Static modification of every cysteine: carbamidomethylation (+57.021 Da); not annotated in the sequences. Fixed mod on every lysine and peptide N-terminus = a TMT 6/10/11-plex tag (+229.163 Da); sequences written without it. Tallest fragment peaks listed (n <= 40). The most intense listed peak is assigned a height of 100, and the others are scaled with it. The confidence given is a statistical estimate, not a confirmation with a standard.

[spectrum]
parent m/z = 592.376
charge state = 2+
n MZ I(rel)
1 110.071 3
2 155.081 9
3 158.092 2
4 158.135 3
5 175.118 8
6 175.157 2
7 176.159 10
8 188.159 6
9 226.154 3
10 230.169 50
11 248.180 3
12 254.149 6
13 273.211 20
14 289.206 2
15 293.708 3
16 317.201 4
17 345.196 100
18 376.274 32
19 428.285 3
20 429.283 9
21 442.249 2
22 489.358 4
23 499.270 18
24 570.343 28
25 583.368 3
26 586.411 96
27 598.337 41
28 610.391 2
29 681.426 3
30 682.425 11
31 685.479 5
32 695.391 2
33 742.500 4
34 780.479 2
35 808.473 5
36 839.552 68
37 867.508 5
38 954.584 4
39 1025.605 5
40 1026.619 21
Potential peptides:
#1 DPGVPLK (confidence 99%)
PTMs: only the fixed ones
Chemical formula: C49[13C]8H96N10[15N]2O14
Calculated monoisotopic mass: 1182.7378 Da
Explained intensity: 79%
Precursor neutral mass: 1182.737 Da
Residues whose order the peaks leave open: none
Assigned peaks:
- 155.081: internal PG
- 230.169: intact tag
- 254.149: internal PGV
- 317.201: a1
- 345.196: b1
- 376.274: y1
- 442.249: b2
- 489.358: y2
- 499.270: b3
- 570.343: a4
- 583.368: prec-H2O++
- 586.411: y3
- 598.337: b4
- 685.479: y4
- 695.391: b5
- 742.500: y5
- 780.479: a6
- 808.473: b6
- 839.552: y6

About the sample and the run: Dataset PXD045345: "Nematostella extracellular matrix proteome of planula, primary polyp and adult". The material is from Nematostella vectensis. Conditions of this sample: material: decellularized mesoglea (extracellular matrix). The protease here was trypsin. Note that the instrument was Q Exactive.